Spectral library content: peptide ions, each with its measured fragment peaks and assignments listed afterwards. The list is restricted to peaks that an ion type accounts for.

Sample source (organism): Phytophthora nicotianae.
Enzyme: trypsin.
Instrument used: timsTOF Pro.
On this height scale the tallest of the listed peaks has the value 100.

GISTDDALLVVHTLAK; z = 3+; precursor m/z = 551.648
302.1000 = 3.29% [internal DDA]
332.1100 = 3.30% [internal TDD]
403.1470 = 3.36% [internal TDDA]
415.1820 = 2.66% [internal DDAL]
432.2830 = 6.54% [y4+]
440.7900 = 3.66% [y8++]
451.2690 = 1.85% [internal VHTL]
545.6440 = 1.58% [precursor-H2O+++]
569.3430 = 14.27% [y5+]
590.3550 = 5.51% [y11++]
642.2760 = 1.93% [b7-H2O+]
647.8720 = 10.82% [y12++]
668.4100 = 23.61% [y6+]
767.4820 = 37.96% [y7+]
868.4410 = 2.46% [b9-H2O+]
880.5650 = 44.04% [y8+]
993.6480 = 15.37% [y9+]
1064.6870 = 7.25% [y10+]
1179.7120 = 4.51% [y11+]
1294.7371 = 4.94% [y12+]
1395.7800 = 17.41% [y13+]
1482.8180 = 100.00% [y14+]
Estimated confidence: secure, 99%

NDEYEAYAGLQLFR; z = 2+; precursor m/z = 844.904
230.0810 = 5.72% [b2+]
322.1900 = 6.81% [y2+]
342.0940 = 3.30% [b3-NH3+]
359.1220 = 29.10% [b3+]
364.1530 = 2.84% [internal YEA]
422.1600 = 2.45% [internal EYE]
435.2740 = 10.75% [y3+]
494.1910 = 5.11% [a4+]
522.1880 = 24.80% [b4+]
537.1830 = 2.80% [internal DEYE]
563.3340 = 22.50% [y4+]
623.2350 = 5.97% [a5+]
633.2180 = 3.98% [b5-H2O+]
634.2060 = 7.18% [b5-NH3+]
651.2290 = 32.10% [b5+]
676.4200 = 13.13% [y5+]
694.2720 = 5.65% [a6+]
704.2560 = 6.12% [b6-H2O+]
705.2410 = 13.40% [b6-NH3+]
716.4100 = 2.37% [y6-NH3+]
722.2670 = 42.33% [b6+]
733.4400 = 91.55% [y6+]
804.4770 = 100.00% [y7+]
836.3980 = 2.45% [precursor-NH3++]
857.3370 = 7.42% [a7+]
867.3190 = 2.41% [b7-H2O+]
868.3060 = 11.69% [b7-NH3+]
885.3300 = 28.05% [b7+]
928.3740 = 3.39% [a8+]
939.3400 = 10.17% [b8-NH3+]
956.3700 = 24.13% [b8+]
967.5420 = 87.89% [y8+]
1013.3890 = 6.32% [b9+]
1038.5790 = 70.75% [y9+]
1098.4800 = 2.52% [a10+]
1126.4750 = 9.14% [b10+]
1149.6160 = 2.82% [y10-H2O+]
1167.6219 = 52.64% [y10+]
1254.5370 = 4.27% [b11+]
1330.6851 = 31.25% [y11+]
1367.6250 = 3.02% [b12+]
1459.7321 = 13.98% [y12+]
1688.8000 = 56.84% [precursor+]
Estimated confidence: secure, 99%

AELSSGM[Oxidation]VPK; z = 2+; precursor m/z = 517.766
473.2440 = 2.11% [y4-NH3+]
482.2520 = 1.62% [y9++]
490.2770 = 2.33% [y4+]
547.2930 = 9.34% [y5+]
570.3270 = 3.05% [y6-CH4SO+]
634.3240 = 34.89% [y6+]
657.3590 = 15.66% [y7-CH4SO+]
721.3580 = 100.00% [y7+]
770.4490 = 17.86% [y8-CH4SO+]
834.4440 = 83.30% [y8+]
963.4840 = 3.51% [y9+]
Estimated confidence: secure, 99%